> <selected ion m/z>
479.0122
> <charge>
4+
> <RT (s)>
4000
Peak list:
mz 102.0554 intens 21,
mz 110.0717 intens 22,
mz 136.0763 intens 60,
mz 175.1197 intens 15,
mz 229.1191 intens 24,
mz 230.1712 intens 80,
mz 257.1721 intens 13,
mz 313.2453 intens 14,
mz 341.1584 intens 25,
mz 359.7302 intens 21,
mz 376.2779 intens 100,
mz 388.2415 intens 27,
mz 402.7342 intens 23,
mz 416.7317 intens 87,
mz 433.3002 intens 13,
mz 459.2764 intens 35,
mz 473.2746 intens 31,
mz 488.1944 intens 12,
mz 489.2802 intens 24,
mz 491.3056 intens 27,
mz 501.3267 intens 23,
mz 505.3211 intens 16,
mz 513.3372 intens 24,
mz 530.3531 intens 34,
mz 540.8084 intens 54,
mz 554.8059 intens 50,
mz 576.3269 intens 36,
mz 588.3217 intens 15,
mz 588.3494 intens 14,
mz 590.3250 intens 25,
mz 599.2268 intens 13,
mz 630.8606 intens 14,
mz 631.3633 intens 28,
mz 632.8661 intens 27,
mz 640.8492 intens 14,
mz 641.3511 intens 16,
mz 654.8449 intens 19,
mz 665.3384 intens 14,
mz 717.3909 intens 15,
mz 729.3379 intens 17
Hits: {"[+229.1629]-YGRPEIYAENDK[+229.1629]": "almost certain, 99%"}
Molecular formula: C80[13C]8H135N19[15N]2O26
Calculated mass: 1912.0096 Da
Precursor error: +5.3 ppm
Explained intensity: 46%
From protein: Putative restriction endonuclease domain-containing protein (Dhaf_0120, B8FZA6)
Order taken from the database: Y1-E5
Fragment matches:
102.0554: immonium E
136.0763: immonium Y
230.1712: intact tag
376.2779: y1+
416.7317: b5++
473.2746: b6++
491.3056: y2+
554.8059: b7++
588.3217: y3-NH3+
588.3494: b3-H2O+
590.3250: b8++
654.8449: b9++

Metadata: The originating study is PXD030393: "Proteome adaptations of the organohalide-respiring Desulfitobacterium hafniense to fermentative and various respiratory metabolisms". Sample: Desulfitobacterium hafniense DCB-2. Sample details: strain: DCB-2; material: cells; extract: OFF-Gel peptide fraction; fraction: 03. The protease here was trypsin. Measured on Orbitrap Fusion Lumos (HCD).